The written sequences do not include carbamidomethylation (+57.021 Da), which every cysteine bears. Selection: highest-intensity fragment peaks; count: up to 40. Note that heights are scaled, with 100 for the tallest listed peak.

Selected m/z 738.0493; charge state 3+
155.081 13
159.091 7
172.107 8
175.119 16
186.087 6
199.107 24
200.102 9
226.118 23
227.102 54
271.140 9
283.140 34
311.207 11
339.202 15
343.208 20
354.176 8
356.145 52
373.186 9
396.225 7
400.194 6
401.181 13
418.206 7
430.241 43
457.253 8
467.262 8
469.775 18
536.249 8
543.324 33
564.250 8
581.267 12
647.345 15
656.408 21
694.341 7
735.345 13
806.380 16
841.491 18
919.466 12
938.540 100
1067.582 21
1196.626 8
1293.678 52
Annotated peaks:
175.12,y(1) +R
343.21,y(3) +PA
172.11,y(3)^2
430.24,y(4) +S
543.32,y(5) +L
656.41,y(6) +L
841.49,y(8) +GQ
938.54,y(9) +P
469.78,y(9)^2
1067.58,y(10) +E
1196.63,y(11) +E
1293.68,y(12) +P
647.35,y(12)^2
200.10,b(2) +QA
271.14,b(3) +A
418.21,b(4) +F
581.27,b(5) +Y
735.35,b(7) +PG
806.38,b(8) +A
919.47,b(9) +L
400.19,b(4)-18
401.18,b(4)-17
564.25,b(5)-17
155.08,PG internal
186.09,GQ internal
199.11,PE-28 internal
226.12,PGA internal
227.10,PE internal
283.14,PGQ internal
339.20,PGAL internal
356.15,PEE internal
396.23,PGQL internal
Top candidate: QAAFYPGALPEEPGQLLSPAR, 0.99
Mods: none
Chemical formula: C101H154N26O30
Share of listed intensity explained: 91%
Bonds covered: 16 of 20
From protein: YcjX family protein (SPO3142, Q5LNR1)
Order taken from the database: Q1-A2, P6-G7, G14-Q15, P19-A20

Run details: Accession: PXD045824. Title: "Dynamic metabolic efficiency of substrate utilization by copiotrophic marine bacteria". Species listed for the study: Alteromonas macleodii and Ruegeria pomeroyi DSS-3. Digest: trypsin. Measured on Orbitrap Fusion.